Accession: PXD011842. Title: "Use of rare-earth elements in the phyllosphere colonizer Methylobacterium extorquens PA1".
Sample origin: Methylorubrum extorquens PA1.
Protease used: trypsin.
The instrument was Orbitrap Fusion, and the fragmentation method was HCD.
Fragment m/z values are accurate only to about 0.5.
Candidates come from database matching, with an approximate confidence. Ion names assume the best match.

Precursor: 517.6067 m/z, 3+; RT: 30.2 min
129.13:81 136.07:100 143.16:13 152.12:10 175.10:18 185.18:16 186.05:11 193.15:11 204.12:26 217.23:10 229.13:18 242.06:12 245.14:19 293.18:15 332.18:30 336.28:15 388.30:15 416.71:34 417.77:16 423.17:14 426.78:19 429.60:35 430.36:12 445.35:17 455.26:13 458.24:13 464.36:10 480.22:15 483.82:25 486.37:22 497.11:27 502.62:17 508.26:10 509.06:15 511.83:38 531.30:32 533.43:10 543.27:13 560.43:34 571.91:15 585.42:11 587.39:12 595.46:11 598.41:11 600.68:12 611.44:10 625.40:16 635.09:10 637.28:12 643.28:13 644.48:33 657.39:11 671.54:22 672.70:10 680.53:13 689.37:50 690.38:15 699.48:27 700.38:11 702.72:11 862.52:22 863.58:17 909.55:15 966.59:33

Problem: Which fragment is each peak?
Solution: 204.12 y2 +GK | 332.18 y3 +K | 445.35 y4 +L | 560.43 y5 +D | 689.37 y6 +E | 426.78 y7++ +Y | 909.55 y8 +G | 455.26 y8++ | 966.59 y9 +G | 483.82 y9++ | 533.43 y10++ +V | 486.37 b4 | 585.42 b5 +V | 699.48 b7 +GG | 862.52 b8 +Y | 129.13 y1-H2O | 625.40 b6-NH3 | 511.83 precursor-H2O+++ | 136.07 immonium Y | 690.38 y6 isotope | 700.38 b7 isotope

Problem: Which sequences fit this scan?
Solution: KLDEVGGYEDLKGK
ID confidence: 99%

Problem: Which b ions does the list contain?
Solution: b4, b5, b7 and b8.

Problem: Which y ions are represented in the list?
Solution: y2, y3, y4, y5, y6, y7, y8, y9 and y10.